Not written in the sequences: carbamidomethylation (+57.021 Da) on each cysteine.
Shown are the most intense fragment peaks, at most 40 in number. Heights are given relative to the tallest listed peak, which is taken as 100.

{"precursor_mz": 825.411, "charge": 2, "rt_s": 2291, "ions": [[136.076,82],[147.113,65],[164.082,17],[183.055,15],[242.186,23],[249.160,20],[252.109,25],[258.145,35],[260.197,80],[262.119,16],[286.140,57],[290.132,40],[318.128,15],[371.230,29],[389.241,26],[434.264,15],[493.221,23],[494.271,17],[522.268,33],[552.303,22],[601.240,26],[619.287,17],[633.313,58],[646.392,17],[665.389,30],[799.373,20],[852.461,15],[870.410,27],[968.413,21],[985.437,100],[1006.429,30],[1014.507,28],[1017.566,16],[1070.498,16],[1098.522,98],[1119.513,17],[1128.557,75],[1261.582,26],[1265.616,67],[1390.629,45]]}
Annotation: 147.113 is y(1) +K, 260.197 is y(2) +L, 389.241 is y(3) +E, 552.303 is y(4) +Y, 665.389 is y(5) +L, 1014.507 is y(8) +YAD, 1128.557 is y(9) +N, 1265.616 is y(10) +H, 633.313 is y(10)++, 286.140 is b(3) +N[Deamidated]GL, 522.268 is b(5) +VH, 799.373 is b(7) +NY, 870.410 is b(8) +A, 985.437 is b(9) +D, 493.221 is b(9)++, 1098.522 is b(10) +L, 1261.582 is b(11) +Y, 1390.629 is b(12) +E, 242.186 is y(2)-H2O, 371.230 is y(3)-H2O, 619.287 is b(6)-NH3, 968.413 is b(9)-NH3, 258.145 is a(3), 494.271 is a(5), 252.109 is int. HN, 136.076 is imm Y
Top candidate: N[Deamidated]GLVHNYADLYELK (prob. 0.98)
Modifications: deamidation on N1
Elemental formula: C75H112N18O24
Theoretical neutral mass: 1648.8097 Da
Residues whose order the peaks leave open: N1-L3

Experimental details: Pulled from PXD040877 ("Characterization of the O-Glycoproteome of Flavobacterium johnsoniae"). The sample originates from Flavobacterium johnsoniae UW101. Cells fractionated into membrane, soluble and culture fluid; SDS-PAGE, 12 gel bands excised, in-gel trypsin digestion; label-free LC-MS/MS on Orbitrap Fusion Lumos. Digestion: trypsin. The instrument in this experiment was Orbitrap Fusion Lumos.